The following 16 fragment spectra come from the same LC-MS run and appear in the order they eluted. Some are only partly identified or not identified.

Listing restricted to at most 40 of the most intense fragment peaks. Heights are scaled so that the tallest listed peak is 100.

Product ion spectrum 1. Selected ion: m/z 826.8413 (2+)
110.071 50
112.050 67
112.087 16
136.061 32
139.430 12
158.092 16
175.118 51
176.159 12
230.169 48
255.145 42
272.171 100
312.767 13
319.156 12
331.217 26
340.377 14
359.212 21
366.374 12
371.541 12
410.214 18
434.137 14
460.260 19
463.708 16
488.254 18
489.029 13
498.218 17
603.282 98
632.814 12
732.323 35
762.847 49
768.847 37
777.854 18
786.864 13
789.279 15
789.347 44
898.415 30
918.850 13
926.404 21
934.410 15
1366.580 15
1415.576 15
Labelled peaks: y1 = 175.118, y2 = 272.171, b1 = 359.212, b2 = 488.254, b3 = 603.282, b4 = 732.323, b5 = 789.347, b6 = 926.404, b6²⁺ = 463.708, y1-NH3 = 158.092, y2-NH3 = 255.145, b7-H2O²⁺ = 498.218, a1 = 331.217, a2 = 460.260, a6 = 898.415, prec-H3PO4²⁺ = 777.854, imm H = 110.071, imm R-NH3 = 112.087, tag ion = 230.169
Proposed peptides:
#1 (+229.16)-EEDEGHSNSS(+79.97)PR | 65%
#2 (+229.16)-EEDEGHS(+79.97)NSSPR | 30%
#3 (+229.16)-EEDEGHSNS(+79.97)SPR | 5%
Localization is not certain.

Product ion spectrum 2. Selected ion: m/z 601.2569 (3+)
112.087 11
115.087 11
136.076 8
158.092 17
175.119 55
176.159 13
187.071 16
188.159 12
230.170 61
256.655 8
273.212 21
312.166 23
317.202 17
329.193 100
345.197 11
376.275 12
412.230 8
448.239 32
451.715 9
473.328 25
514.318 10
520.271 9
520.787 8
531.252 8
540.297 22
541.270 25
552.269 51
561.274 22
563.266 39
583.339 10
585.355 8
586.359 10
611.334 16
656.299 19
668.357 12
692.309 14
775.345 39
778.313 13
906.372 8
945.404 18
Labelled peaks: y1 = 175.119, y3 = 329.193, y5 = 531.252, y7 = 778.313, y9 = 906.372, b1 = 317.202, y1-NH3 = 158.092, y3-NH3 = 312.166, b4-H3PO4 = 540.297, b5-H3PO4 = 611.334, b6-H3PO4 = 668.357, imm R-NH3 = 112.087, tag ion = 230.170
Proposed peptides:
#1 (+229.16)-SPS(+79.97)GAGEGASC(+57.02)SDGPR with an M+1 precursor | 95%
Formula: C64[13C]4H111N21[15N]O31PS | Calculated mass: 1799.7348 Da

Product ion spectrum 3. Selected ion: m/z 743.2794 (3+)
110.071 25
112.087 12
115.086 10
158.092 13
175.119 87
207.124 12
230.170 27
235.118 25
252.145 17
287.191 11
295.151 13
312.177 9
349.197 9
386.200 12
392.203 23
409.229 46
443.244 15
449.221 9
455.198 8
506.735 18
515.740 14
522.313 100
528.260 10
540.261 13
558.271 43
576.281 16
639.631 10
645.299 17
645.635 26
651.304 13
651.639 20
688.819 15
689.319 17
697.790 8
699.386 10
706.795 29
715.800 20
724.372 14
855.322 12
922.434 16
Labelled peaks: y1 = 175.119, y2 = 312.177, y3 = 409.229, y4 = 522.313, y6 = 724.372, b1 = 287.191, y1-NH3 = 158.092, y2-NH3 = 295.151, y3-NH3 = 392.203, y8-H3PO4 = 922.434, b3-H3PO4 = 443.244, b4-H3PO4 = 558.271, b6-H3PO4²⁺ = 386.200, PH-CO internal = 207.124, PH internal = 235.118, imm H = 110.071, imm R-NH3 = 112.087, tag ion = 230.170
Proposed peptides:
#1 (+229.16)-GSS(+79.97)DGRGS(+79.97)DS(+79.97)ESDLPHR | 70%
#2 (+229.16)-GS(+79.97)SDGRGS(+79.97)DS(+79.97)ESDLPHR | 20%
Localization is not certain.

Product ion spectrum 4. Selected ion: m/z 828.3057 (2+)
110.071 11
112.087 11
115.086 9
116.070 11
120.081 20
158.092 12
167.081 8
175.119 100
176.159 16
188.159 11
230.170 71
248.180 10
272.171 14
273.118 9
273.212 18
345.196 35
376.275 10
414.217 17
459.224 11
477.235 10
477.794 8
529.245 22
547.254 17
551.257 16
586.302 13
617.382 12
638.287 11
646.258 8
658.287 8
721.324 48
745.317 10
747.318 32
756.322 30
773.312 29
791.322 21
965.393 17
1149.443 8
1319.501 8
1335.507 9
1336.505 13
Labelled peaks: y1 = 175.119, y4 = 551.257, y5 = 638.287, b1 = 345.196, y1-NH3 = 158.092, y2-NH3 = 273.118, y6-CH4SO = 721.324, y8-CH4SO = 965.393, b2-H3PO4 = 414.217, b3-H3PO4 = 529.245, b4-H3PO4 = 658.287, b5-H3PO4 = 773.312, imm R-NH3 = 112.087, imm F = 120.081, tag ion = 230.170
Proposed peptides:
#1 (+229.16)-DS(+79.97)DEDM(+15.99)SNFDR | 85%
#2 (+229.16)-DSDEDM(+15.99)S(+79.97)NFDR | 10%
Localization is not certain.
Formula: C59[13C]4H96N16[15N]O31PS | Calculated mass: 1654.6021 Da | Mass error: -3.2 ppm

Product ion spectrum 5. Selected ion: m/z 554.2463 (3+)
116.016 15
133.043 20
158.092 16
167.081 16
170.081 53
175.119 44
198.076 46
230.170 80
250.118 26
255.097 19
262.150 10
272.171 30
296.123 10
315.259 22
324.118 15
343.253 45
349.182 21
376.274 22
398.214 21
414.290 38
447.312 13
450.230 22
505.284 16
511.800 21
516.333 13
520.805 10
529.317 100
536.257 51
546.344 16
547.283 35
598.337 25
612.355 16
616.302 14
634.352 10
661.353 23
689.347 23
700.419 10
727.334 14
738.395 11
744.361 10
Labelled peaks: y1 = 175.119, y2 = 262.150, y3 = 349.182, y4 = 450.230, y5 = 547.283, b1 = 343.253, b2 = 414.290, b3 = 529.317, b4 = 689.347, y1-NH3 = 158.092, y6-H3PO4 = 616.302, y7-H3PO4 = 744.361, a1 = 315.259, a4 = 661.353, imm C(cam) = 133.043, tag ion = 230.170
Proposed peptides:
#1 (+229.16)-LADC(+57.02)EQS(+79.97)PTSSR with an M+1 precursor | 99%
Formula: C60[13C]4H108N18[15N]O28PS | Calculated mass: 1658.7174 Da

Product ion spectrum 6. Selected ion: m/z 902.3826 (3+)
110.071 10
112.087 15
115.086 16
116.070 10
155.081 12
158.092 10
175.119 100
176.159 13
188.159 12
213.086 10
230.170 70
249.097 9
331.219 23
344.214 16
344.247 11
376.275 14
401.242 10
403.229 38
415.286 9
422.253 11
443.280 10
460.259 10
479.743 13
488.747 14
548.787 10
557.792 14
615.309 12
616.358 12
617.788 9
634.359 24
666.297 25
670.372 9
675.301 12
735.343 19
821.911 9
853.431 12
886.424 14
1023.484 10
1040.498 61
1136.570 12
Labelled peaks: y1 = 175.119, y3 = 403.229, y5 = 615.309, y8 = 886.424, y10 = 1040.498, b3 = 616.358, b5²⁺ = 422.253, y1-NH3 = 158.092, b4-NH3 = 670.372, imm R-NH3 = 112.087, tag ion = 230.170
Proposed peptides:
#1 (+229.16)-RTEARS(+79.97)S(+79.97)DEEN(+0.98)GPPSSPDLDR | 75%
#2 (+229.16)-RTEARSS(+79.97)DEENGPPSS(+79.97)PDLDR with an M+1 precursor | 5%

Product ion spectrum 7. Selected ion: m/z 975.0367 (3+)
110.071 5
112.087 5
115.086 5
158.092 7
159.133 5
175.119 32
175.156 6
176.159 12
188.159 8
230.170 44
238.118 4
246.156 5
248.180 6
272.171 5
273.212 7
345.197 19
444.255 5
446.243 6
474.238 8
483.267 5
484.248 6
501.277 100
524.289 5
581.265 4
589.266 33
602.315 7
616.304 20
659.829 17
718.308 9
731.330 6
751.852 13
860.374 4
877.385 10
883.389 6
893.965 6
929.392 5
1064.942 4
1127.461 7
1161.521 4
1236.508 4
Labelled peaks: y1 = 175.119, y2 = 246.156, y4 = 444.255, y5 = 501.277, y6 = 616.304, y7 = 731.330, y8 = 860.374, b1 = 345.197, b2 = 474.238, b3 = 589.266, b4 = 718.308, b6²⁺ = 602.315, b7²⁺ = 659.829, y1-NH3 = 158.092, y5-H2O = 483.267, y5-NH3 = 484.248, y9-H3PO4 = 929.392, b9-H3PO4²⁺ = 751.852, a2 = 446.243, imm R-NH3 = 112.087, tag ion = 230.170
Proposed peptides:
#1 (+229.16)-DEDEK(+229.16)QDS(+79.97)DS(+79.97)ES(+79.97)EDDGPTAR | 95%
Formula: C100[13C]8H172N27[15N]2O59P3 | Calculated mass: 2922.0772 Da | Mass error: +3.8 ppm

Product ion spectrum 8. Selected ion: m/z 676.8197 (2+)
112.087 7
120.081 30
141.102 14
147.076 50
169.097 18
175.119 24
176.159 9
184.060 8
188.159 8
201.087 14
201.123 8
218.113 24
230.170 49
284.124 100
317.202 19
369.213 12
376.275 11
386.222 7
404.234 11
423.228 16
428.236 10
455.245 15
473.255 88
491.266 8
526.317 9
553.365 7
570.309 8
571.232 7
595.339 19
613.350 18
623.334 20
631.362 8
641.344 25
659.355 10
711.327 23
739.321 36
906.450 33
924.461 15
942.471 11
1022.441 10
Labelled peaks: y1 = 147.076, y2 = 218.113, b1 = 317.202, b2 = 404.234, b3 = 571.232, b5 = 739.321, b8 = 1022.441, y2-NH3 = 201.087, b2-H2O = 386.222, b3-H3PO4 = 473.255, b4-H3PO4 = 570.309, b5-H3PO4 = 641.344, b8-H3PO4 = 924.461, a5 = 711.327, PAD internal = 284.124, tag ion = 230.170
Proposed peptides:
#1 (+229.16)-SSS(+79.97)PAPADIAQ | 98%
Formula: C51[13C]4H91N13[15N]O23P | Calculated mass: 1351.6224 Da | Mass error: +1.8 ppm

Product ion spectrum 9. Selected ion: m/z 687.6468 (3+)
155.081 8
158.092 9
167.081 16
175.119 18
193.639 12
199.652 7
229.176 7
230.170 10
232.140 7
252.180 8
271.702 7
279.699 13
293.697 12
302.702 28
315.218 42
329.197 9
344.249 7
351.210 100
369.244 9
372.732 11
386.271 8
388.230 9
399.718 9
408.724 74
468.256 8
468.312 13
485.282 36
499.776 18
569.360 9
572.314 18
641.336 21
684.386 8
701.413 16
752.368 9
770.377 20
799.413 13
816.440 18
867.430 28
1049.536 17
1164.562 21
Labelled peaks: y1 = 175.119, y2 = 232.140, y4 = 388.230, y5 = 485.282, y6 = 572.314, b1 = 386.271, b1²⁺ = 193.639, b3²⁺ = 293.697, y1-NH3 = 158.092, y5-NH3 = 468.256, y7-H3PO4 = 641.336, y8-H3PO4 = 770.377, y9-H3PO4 = 867.430, b2-NH3 = 468.312, b3-NH3 = 569.360, b5-NH3²⁺ = 399.718, tag ion = 230.170
Proposed peptides:
#1 (+229.16)-RVTNDIS(+79.97)PES(+79.97)SPGVGR with an M+1 precursor | 65%
#2 (+229.16)-RVTNDIS(+79.97)PESS(+79.97)PGVGR with an M+1 precursor | 10%
Localization is not certain.

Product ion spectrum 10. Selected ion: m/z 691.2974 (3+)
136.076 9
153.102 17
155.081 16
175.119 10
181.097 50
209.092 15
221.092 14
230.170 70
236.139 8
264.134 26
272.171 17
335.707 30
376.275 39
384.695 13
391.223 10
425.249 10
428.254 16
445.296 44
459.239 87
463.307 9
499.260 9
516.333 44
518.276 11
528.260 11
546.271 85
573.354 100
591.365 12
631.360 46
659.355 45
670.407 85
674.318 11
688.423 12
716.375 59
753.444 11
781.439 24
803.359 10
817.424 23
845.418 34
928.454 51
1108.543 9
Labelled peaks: none
Proposed peptides: no peptide assigned

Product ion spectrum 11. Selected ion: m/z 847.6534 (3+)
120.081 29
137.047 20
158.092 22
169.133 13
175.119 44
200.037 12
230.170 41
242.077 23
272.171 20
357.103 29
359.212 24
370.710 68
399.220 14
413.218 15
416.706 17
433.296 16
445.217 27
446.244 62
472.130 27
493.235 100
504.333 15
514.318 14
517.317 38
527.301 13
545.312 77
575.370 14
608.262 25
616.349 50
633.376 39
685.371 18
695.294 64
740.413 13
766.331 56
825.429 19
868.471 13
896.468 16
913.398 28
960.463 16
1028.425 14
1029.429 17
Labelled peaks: y1 = 175.119, y5 = 493.235, y6 = 608.262, y7 = 695.294, y8 = 766.331, y9 = 913.398, y10 = 1028.425, b1 = 359.212, b2 = 446.244, b3 = 545.312, b4 = 616.349, y1-NH3 = 158.092, b3-H2O = 527.301, b5-H3PO4 = 685.371, b8-H3PO4 = 960.463, a3 = 517.317, imm F = 120.081, tag ion = 230.170, y10 iso1 = 1029.429
Proposed peptides:
#1 (+229.16)-ESVAS(+79.97)M(+15.99)GADS(+79.97)GDDFASDGSSSR with an M+1 precursor | 99%
Formula: C90[13C]4H149N26[15N]O49P2S | Calculated mass: 2538.9298 Da

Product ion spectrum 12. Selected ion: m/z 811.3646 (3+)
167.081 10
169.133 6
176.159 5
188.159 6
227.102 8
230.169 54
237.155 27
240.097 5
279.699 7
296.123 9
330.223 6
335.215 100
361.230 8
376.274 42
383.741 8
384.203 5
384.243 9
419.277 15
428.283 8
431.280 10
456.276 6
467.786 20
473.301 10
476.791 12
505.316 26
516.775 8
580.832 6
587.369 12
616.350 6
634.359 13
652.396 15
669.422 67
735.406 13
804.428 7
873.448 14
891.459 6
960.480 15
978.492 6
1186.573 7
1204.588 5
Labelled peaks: y1 = 376.274, y2 = 505.316, y3 = 634.359, y4 = 735.406, b2 = 473.301, b2²⁺ = 237.155, b4²⁺ = 384.203, y3-H2O = 616.350, y5-H3PO4 = 804.428, y6-H3PO4 = 891.459, y7-H3PO4 = 978.492, y9-H3PO4 = 1204.588, b2-NH3 = 456.276, b4-H3PO4 = 669.422, b4-H3PO4²⁺ = 335.215, b5-H3PO4²⁺ = 383.741, b7-H3PO4²⁺ = 516.775, PE internal = 227.102, tag ion = 230.169
Proposed peptides:
#1 (+229.16)-SRLT(+79.97)PVS(+79.97)PESSS(+79.97)TEEK(+229.16) | 65%
#2 (+229.16)-SRLT(+79.97)PVS(+79.97)PESS(+79.97)STEEK(+229.16) | 20%
#3 (+229.16)-SRLT(+79.97)PVS(+79.97)PES(+79.97)SSTEEK(+229.16) | 10%
Localization is not certain.

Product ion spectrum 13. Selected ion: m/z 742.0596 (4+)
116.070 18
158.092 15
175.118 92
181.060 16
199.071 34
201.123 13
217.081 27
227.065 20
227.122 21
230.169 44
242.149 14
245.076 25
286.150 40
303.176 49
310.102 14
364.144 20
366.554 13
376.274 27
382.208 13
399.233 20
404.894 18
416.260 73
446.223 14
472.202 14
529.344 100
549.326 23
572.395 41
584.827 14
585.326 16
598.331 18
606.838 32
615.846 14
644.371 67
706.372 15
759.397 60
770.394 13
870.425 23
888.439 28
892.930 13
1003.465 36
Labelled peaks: y1 = 175.118, y2 = 303.176, y3 = 416.260, y4 = 529.344, y5 = 644.371, y6 = 759.397, y7 = 888.439, y8 = 1003.465, y1-NH3 = 158.092, y2-NH3 = 286.150, y3-NH3 = 399.233, y7-H2O = 870.425, DE-CO internal = 217.081, DE-H2O internal = 227.065, LQ internal = 242.149, DE internal = 245.076, tag ion = 230.169
Proposed peptides:
#1 (+229.16)-RK(+229.16)TS(+79.97)S(+79.97)DDES(+79.97)EEDEDDLLQR | 30%
#2 (+229.16)-RK(+229.16)T(+79.97)S(+79.97)S(+79.97)DDESEEDEDDLLQR | 25%
#3 (+229.16)-RK(+229.16)T(+79.97)SS(+79.97)DDES(+79.97)EEDEDDLLQR | 15%
#4 (+229.16)-RK(+229.16)T(+79.97)S(+79.97)SDDES(+79.97)EEDEDDLLQR | 15%
Localization is not certain.

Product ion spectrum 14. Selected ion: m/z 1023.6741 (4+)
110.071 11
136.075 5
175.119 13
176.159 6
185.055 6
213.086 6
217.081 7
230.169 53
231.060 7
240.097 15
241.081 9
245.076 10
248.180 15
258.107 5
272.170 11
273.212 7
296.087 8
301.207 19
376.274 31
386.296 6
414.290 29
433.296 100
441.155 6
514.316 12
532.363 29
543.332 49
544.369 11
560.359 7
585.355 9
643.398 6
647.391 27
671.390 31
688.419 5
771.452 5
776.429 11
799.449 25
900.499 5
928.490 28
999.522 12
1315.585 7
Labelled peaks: y1 = 376.274, y2 = 433.296, y3 = 532.363, y4 = 647.391, y5 = 776.429, b1 = 301.207, b2 = 414.290, b3 = 543.332, b4 = 671.390, b5 = 799.449, b6 = 928.490, b7 = 999.522, a1 = 273.212, a2 = 386.296, a4 = 643.398, a5 = 771.452, a6 = 900.499, DT internal = 217.081, DD internal = 231.060, EQ-H2O internal = 240.097, DE internal = 245.076, EQ internal = 258.107, tag ion = 230.169
Proposed peptides:
#1 (+229.16)-ALEQQEAES(+79.97)DS(+79.97)SDTEEK(+229.16)DDDDDDEEDVGK(+229.16) with an M+1 precursor | 20%
#2 (+229.16)-ALEQQEAES(+79.97)DSS(+79.97)DTEEK(+229.16)DDDDDDEEDVGK(+229.16) with an M+1 precursor | 20%
#3 (+229.16)-ALEQQEAESDS(+79.97)S(+79.97)DTEEK(+229.16)DDDDDDEEDVGK(+229.16) with an M+1 precursor | 15%
#4 (+229.16)-ALEQQEAES(+79.97)DSSDT(+79.97)EEK(+229.16)DDDDDDEEDVGK(+229.16) with an M+1 precursor | 10%
Localization is not certain.

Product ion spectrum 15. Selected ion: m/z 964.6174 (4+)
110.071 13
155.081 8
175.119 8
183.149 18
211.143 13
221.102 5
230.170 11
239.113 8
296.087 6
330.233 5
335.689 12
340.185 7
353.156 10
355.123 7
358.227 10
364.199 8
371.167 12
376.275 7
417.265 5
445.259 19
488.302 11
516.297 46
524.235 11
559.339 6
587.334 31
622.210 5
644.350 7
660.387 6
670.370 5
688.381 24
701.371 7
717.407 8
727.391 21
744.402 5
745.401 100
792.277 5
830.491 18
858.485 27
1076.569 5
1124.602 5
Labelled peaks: y3 = 371.167, y6 = 792.277, b2 = 358.227, b3 = 445.259, b4 = 516.297, b5 = 587.334, b6 = 688.381, b7 = 745.401, b8 = 858.485, y3-H2O = 353.156, b6-H2O = 670.370, b7-H2O = 727.391, a2 = 330.233, a3 = 417.265, a4 = 488.302, a5 = 559.339, a6 = 660.387, a7 = 717.407, a8 = 830.491, IP-CO internal = 183.149, IP internal = 211.143, HT-H2O internal = 221.102, HT internal = 239.113, PLE internal = 340.185, PLES(+79.97)D internal = 622.210, imm H = 110.071, tag ion = 230.170
Proposed peptides:
#1 (+229.16)-GASAATGIPLES(+79.97)DEDS(+79.97)NDNDNDIENENC(+57.02)M(+15.99)HTN with an M+1 precursor | 45%
#2 (+229.16)-GASAATGIPLES(+79.97)DEDS(+79.97)NDNDN(+0.98)DIENENC(+57.02)M(+15.99)HTN | 10%
#3 (+229.16)-GASAATGIPLES(+79.97)DEDS(+79.97)N(+0.98)DNDNDIENENC(+57.02)M(+15.99)HTN | 10%
#4 (+229.16)-GASAATGIPLES(+79.97)DEDS(+79.97)NDN(+0.98)DNDIENENC(+57.02)M(+15.99)HTN | 10%
Either deamidation, or the instrument picked a heavier isotope.

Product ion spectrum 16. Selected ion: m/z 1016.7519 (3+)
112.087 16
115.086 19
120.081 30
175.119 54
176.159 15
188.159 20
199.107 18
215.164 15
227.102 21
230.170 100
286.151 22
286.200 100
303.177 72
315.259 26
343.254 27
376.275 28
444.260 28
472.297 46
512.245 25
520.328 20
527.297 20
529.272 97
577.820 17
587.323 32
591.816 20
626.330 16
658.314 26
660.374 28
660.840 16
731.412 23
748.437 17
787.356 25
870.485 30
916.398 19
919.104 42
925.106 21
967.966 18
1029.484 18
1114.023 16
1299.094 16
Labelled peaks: y1 = 175.119, y2 = 303.177, y4 = 529.272, y5 = 658.314, y6 = 787.356, y7 = 916.398, y8 = 1029.484, b1 = 343.254, b2 = 472.297, b4 = 660.374, b5 = 731.412, b6²⁺ = 444.260, y2-NH3 = 286.151, y4-NH3 = 512.245, b6-NH3 = 870.485, b8-H3PO4²⁺ = 527.297, b9-H3PO4²⁺ = 591.816, a1 = 315.259, EP-CO internal = 199.107, EP internal = 227.102, imm R-NH3 = 112.087, imm F = 120.081, tag ion = 230.170
Proposed peptides:
#1 (+229.16)-LESTARPS(+79.97)ES(+79.97)S(+79.97)EEFLEEEPEQR | 98%
Formula: C115[13C]4H190N30[15N]O56P3 | Calculated mass: 3047.2290 Da | Mass error: +1.6 ppm

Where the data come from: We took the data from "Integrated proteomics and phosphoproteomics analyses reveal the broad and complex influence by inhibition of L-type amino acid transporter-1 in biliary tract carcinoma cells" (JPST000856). organism=Homo sapiens. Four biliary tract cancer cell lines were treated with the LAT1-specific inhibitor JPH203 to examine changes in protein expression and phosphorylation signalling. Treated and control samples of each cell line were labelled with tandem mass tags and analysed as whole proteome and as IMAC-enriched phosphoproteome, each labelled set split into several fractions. Experimental condition: strain: KKU-100; material: biliary tract cancer cells; extract: IMAC phosphopeptide enrichment. Protein digestion was performed with trypsin. Instrument = Q Exactive.